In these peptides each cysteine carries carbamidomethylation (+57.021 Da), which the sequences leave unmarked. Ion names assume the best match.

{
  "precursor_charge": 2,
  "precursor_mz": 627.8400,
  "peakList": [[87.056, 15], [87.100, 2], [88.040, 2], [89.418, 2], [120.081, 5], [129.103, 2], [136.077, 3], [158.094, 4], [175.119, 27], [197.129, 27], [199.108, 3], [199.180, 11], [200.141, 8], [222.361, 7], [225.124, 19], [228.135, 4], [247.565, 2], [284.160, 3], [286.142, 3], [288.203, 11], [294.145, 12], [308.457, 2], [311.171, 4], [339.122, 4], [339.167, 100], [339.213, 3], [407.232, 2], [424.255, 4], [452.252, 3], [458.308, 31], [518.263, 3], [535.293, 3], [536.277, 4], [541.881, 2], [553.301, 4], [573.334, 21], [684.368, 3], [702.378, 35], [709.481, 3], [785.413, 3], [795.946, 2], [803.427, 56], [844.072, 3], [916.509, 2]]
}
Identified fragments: 175.119: y1 +R, 288.203: y2 +L, 458.308: y4 +GL, 573.334: y5 +D, 702.378: y6 +E, 803.427: y7 +T, 916.509: y8 +L, 225.124: b2 +(pyro)-QL, 339.167: b3 +N, 452.252: b4 +L, 553.301: b5 +T, 158.094: y1-NH3, 684.368: y6-H2O, 785.413: y7-H2O, 535.293: b5-H2O, 536.277: b5-NH3, 197.129: a2, 311.171: a3, 424.255: a4, 200.141: int. LN-CO, 228.135: int. LN, 286.142: int. DGL, 87.056: N immonium, 88.040: D immonium
Candidates, best first:
1. (pyro)-QLNLTEDGLLR (0.99)
Calculated mass: 1253.6616 Da
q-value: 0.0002
Order taken from the database: Q1-L2, G8-L9

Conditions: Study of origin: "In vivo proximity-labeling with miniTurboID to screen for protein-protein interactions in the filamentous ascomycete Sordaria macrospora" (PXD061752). Organism of origin: Sordaria macrospora. The sample: material: mycelium, biotin affinity-enriched proteins; medium: Biomalt maize medium. For digestion, trypsin was used. Spectra were acquired on Q Exactive HF. Where isotope peaks gave a fragment's charge, it was converted to its singly charged m/z.